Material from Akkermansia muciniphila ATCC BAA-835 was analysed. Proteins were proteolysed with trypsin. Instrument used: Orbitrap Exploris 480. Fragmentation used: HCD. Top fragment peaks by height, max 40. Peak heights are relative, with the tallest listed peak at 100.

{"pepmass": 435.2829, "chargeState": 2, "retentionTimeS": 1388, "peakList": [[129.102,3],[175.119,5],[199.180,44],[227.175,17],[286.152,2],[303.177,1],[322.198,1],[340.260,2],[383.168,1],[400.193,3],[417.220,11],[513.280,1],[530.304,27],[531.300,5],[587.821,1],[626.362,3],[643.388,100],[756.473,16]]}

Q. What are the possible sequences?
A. IILLNQR 99%

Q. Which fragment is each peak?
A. 643.39 [y5], 199.18 [a2], 530.30 [y4], 227.18 [b2], 756.47 [y6], 417.22 [y3], 175.12 [y1], 400.19 [y3-NH3], 626.36 [y5-NH3], 340.26 [b3], 286.15 [y2-NH3], 513.28 [y4-NH3], 303.18 [y2], 322.20 [y5++]

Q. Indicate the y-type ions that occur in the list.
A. y1, y2, y3, y4, y5 and y6.